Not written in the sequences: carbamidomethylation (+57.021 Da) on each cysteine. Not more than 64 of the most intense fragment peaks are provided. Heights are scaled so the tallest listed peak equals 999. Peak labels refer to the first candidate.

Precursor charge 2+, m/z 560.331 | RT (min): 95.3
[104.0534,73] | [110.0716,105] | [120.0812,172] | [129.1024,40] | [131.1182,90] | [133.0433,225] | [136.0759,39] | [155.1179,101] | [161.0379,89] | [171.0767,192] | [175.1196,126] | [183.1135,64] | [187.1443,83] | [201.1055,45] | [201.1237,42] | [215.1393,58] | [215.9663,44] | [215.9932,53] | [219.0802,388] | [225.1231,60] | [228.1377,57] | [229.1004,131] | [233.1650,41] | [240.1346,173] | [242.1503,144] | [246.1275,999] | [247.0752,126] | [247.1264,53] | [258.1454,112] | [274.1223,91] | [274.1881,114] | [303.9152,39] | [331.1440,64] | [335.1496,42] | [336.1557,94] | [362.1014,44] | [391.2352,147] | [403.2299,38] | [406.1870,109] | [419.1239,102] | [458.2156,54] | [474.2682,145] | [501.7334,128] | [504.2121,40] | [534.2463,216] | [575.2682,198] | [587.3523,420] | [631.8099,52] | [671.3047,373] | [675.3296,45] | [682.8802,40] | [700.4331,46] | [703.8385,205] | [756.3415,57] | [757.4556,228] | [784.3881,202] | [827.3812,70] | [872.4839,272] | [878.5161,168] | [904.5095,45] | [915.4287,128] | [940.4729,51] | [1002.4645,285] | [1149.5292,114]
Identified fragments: 391.2352 is y_3+, 878.5161 is y_7+, 242.1503 is b_2+, 129.1024 is y_1-H2O+, 225.1231 is b_2-NH3+, 120.0812 is Imm-F
Peptide: IQFVLQPFK
Confidence in the match: tentative
Precursor neutral mass: 1118.647 Da
Looks chimeric with: CLGSLFSMLHQACR/3 at m/z 560.60, with 175.1196 is y_1+, 274.1223 is b_2+, 331.1440 is b_3+, 335.1496 is y_2+, 406.1870 is y_3+, 534.2463 is y_4+, 671.3047 is y_5+, 784.3881 is y_6+, 915.4287 is y_7+, 1002.4645 is y_8+, 1149.5292 is y_9+

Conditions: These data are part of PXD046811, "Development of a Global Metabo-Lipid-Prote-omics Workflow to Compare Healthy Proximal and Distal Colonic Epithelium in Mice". Derived from Mus musculus. Sample details: genotype: wild type; health: healthy. The protease here was trypsin. Note that the data were acquired on Q Exactive HF-X with HCD fragmentation.